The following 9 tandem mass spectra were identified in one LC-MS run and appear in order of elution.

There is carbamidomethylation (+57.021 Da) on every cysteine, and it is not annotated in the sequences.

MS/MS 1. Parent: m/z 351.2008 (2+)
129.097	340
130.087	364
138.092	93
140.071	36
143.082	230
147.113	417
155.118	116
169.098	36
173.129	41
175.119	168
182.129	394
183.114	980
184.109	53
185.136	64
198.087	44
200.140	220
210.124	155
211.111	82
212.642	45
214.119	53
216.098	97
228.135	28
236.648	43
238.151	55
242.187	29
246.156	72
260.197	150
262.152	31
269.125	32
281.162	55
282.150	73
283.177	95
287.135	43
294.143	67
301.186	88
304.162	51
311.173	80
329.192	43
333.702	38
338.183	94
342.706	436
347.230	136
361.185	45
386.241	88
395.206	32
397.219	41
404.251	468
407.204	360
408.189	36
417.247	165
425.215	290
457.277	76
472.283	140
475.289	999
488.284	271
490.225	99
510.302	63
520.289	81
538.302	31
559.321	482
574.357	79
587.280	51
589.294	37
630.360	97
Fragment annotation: y1 +R 175.119, y2 +E 304.162, y3 +I 417.247, y4 +A 488.284, y5 +A 559.321, y6 +A 630.360, b2 +AA 143.082, b3 +A 214.119, y2-NH3 287.135
Assignment: AAAAIER
Probability correct: 0.99
Mods: none | Elemental formula: C29H52N10O10 | Calculated mass: 700.3868 Da | Error: +0.4 ppm

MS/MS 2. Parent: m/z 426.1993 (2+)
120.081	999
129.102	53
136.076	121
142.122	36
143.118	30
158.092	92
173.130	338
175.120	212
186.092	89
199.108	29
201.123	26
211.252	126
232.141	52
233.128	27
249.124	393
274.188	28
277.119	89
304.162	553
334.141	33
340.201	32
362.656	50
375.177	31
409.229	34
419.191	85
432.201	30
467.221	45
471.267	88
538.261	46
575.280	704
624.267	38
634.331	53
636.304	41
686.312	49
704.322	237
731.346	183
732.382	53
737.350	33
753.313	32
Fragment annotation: y1 +R 175.120, y2 +E 304.162, y3 +D 419.191, y5 +GV 575.280, y6 +E 704.322, b2 +FE 277.119, b3 +G 334.141, y1-NH3 158.092, y6-H2O 686.312, a2 249.124, immonium F 120.081
Assignment: FEGVDER
Probability correct: 0.99
Mods: none | Elemental formula: C36H54N10O14 | Calculated mass: 850.3821 Da | Error: +2.3 ppm | From protein: tRNA (guanine-N(1)-)-methyltransferase (trmD, Q57AY4)

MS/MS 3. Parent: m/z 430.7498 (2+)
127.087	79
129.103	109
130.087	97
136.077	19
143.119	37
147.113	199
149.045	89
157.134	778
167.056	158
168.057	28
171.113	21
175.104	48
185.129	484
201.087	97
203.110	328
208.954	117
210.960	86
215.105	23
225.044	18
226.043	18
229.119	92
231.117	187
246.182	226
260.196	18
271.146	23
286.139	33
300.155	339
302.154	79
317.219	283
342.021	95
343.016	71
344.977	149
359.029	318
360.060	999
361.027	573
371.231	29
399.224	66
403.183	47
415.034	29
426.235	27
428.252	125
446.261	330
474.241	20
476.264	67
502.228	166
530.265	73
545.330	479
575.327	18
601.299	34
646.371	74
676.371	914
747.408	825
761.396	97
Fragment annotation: y1 +K 147.113, y2 +V 246.182, y3 +A 317.219, y4 +E 446.261, y5 +V 545.330, y6 +M 676.371, y7 +A 747.408, b2 +LA 185.129, y1-H2O 129.103, y1-NH3 130.087, y4-H2O 428.252, a2 157.134, int AV-CO 143.119, int AV 171.113, int EA 201.087, int VE 229.119, int MV 231.117, int VEA 300.155, int AMV 302.154, int VEAV 399.224
Assignment: LAMVEAVK
Probability correct: 0.99
Mods: none | Elemental formula: C38H69N9O11S | Calculated mass: 859.4837 Da | Error: +1.5 ppm | From protein: PyrC-2, dihydroorotase, multifunctional complex type (pyrC-2, Q577Z9)

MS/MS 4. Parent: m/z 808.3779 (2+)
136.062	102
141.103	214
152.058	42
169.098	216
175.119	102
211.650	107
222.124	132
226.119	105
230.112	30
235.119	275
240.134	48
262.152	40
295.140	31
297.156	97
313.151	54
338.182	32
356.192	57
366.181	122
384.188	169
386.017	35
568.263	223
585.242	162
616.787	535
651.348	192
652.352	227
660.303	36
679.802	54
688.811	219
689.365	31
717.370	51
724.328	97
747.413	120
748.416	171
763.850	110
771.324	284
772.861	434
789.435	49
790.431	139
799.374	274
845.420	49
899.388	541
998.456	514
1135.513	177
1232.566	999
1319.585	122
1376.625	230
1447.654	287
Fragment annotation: y1 +R 175.119, y2 +S 262.152, y4 +CY 585.242, y5 +W 771.324, y6 +Q 899.388, y7 +V 998.456, y8 +H 1135.513, y8++ 568.263, y9 +P 1232.566, y9++ 616.787, y10 +S 1319.585, y10++ 660.303, y11 +G 1376.625, y11++ 688.811, y12 +A 1447.654, y12++ 724.328, y13++ +P 772.861, b2 +AP 169.098, b3 +A 240.134, b4 +G 297.156, b5 +S 384.188, b8 +PHV 717.370, b9 +Q 845.420, y11-H2O++ 679.802, y13-H2O++ 763.850, b3-H2O 222.124, b5-H2O 366.181, a2 141.103, a5 356.192, precursor-H2O++ 799.374, int PAG 226.119, int PH 235.119, int PAGS 313.151
Assignment: APAGSPHVQWCYSR
Probability correct: 0.99
Mods: only the fixed ones | Elemental formula: C71H102N22O20S | Calculated mass: 1614.7361 Da | Error: +3.2 ppm | From protein: Lectin-like protein BA14k (BruAb2_0497, P0C8N0)

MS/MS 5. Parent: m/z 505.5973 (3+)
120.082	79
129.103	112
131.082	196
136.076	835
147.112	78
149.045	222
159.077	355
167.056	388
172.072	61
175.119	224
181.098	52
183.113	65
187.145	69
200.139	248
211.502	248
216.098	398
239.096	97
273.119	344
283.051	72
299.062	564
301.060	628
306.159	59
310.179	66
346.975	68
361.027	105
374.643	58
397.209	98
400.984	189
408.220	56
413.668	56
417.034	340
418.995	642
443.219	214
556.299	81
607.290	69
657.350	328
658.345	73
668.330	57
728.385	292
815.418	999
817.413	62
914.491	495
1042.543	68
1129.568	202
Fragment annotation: y1 +R 175.119, y2 +M 306.159, y3 +H 443.219, y4 +L 556.299, y5 +T 657.350, y6 +A 728.385, y7 +S 815.418, y7++ 408.220, y8 +V 914.491, y9 +Q 1042.543, y10 +S 1129.568, b2 +TG 159.077, b3 +N 273.119, a2 131.082
Assignment: TGNISQVSATLHMR
Probability correct: 0.99
Mods: none | Elemental formula: C62H107N21O21S | Calculated mass: 1513.7671 Da | Error: +2.0 ppm | From protein: S-adenosylmethionine:tRNA ribosyltransferase-isomerase (queA, Q57D45)

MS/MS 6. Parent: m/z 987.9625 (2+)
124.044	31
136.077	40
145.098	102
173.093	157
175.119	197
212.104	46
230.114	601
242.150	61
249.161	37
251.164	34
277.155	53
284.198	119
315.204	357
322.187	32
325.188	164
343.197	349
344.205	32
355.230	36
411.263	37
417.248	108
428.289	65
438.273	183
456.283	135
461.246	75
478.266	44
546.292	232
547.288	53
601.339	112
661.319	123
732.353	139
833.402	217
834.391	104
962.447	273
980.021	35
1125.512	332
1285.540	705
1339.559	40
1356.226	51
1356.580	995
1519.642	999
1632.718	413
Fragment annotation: y1 +R 175.119, y3 +LE 417.248, y4 +E 546.292, y5 +D 661.319, y6 +A 732.353, y7 +T 833.402, y8 +E 962.447, y9 +Y 1125.512, y10 +C 1285.540, y11 +A 1356.580, y12 +Y 1519.642, y13 +L 1632.718, b2 +TA 173.093, b3 +G 230.114, b4 +L 343.197, b5 +L 456.283, y11-NH3 1339.559, b3-H2O 212.104, b4-H2O 325.188, b5-H2O 438.273, b6-H2O 601.339, a2 145.098, a4 315.204, a5 428.289, int AGL 242.150, int LY-CO 249.161, int LY 277.155, int GLL 284.198, immonium Y 136.077
Assignment: TAGLLYACYETADELER
Probability correct: 0.99
Mods: only the fixed ones | Elemental formula: C85H131N21O31S | Calculated mass: 1973.9041 Da | Error: +3.2 ppm | From protein: Glutamate--tRNA ligase 1 (gltX1, Q57DB3)

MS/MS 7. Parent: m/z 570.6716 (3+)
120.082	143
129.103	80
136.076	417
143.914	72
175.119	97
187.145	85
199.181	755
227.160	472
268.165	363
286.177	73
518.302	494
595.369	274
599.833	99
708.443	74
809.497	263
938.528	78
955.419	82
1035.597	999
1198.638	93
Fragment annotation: y1 +R 175.119, y5 595.369, y6 +I 708.443, y7 +T 809.497, y9 +PE 1035.597, y9++ 518.302, y10++ +Y 599.833, a2 199.181, int LAT-H2O 268.165, int LAT 286.177, immonium Y 136.076
Assignment: LLATLYPETIHIVAR
Probability correct: 0.99
Mods: none | Elemental formula: C80H132N20O21 | Calculated mass: 1708.9876 Da | Error: +3.1 ppm | From protein: 31 kDa immunogenic protein (bcsP31, P0A3T3)

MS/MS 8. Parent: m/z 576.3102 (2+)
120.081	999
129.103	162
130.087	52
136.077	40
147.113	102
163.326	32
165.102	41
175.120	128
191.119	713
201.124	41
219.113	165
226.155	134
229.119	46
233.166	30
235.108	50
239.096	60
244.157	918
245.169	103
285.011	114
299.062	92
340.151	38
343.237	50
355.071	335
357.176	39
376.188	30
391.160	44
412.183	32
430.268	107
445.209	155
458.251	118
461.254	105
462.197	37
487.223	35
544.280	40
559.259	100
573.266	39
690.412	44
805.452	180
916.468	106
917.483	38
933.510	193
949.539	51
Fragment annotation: y1 +K 147.113, y3 +VP 343.237, y4 +S 430.268, y6 +IF 690.412, y7 +D 805.452, y8 +Q 933.510, b2 +AF 219.113, b4 +QD 462.197, y1-H2O 129.103, y1-NH3 130.087, y2-H2O 226.155, y8-NH3 916.468, y8-H2O++ 458.251, a2 191.119, int DI-CO 201.124, int DI 229.119, int FS 235.108, int QDI 357.176, int DIF 376.188, int FQD 391.160, immonium F 120.081
Assignment: AFQDIFSVPK
Probability correct: 0.99
Mods: none | Elemental formula: C55H82N12O15 | Calculated mass: 1150.6023 Da | Error: +3.1 ppm | From protein: DnaJ domain protein (BruAb1_1440, Q57C64)

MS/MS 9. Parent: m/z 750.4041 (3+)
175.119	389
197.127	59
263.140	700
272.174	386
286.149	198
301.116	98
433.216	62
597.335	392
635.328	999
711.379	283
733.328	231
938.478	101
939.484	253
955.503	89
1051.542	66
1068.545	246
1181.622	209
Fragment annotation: y1 +R 175.119, y2 +P 272.174, y5 +PVE 597.335, y6 +N 711.379, y8 +DL 939.484, y9 +E 1068.545, y10 +L 1181.622, b8 955.503, b8-NH3 938.478, b9-NH3 1051.542
Assignment: QWLANTQLILEDLNPVEPR
Probability correct: 0.90
Mods: none | Elemental formula: C101H161N27O31 | Calculated mass: 2248.1852 Da | Error: +2.3 ppm | From protein: Glutamate synthase [NADPH] large chain (gltB, Q57A29)

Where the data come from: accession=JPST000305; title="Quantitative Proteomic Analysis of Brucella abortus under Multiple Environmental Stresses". The origin of the sample is Brucella abortus. Conditions of this sample: strain: 104-M; material: cells. The proteins underwent trypsin digestion. Instrument for these spectra: Q Exactive.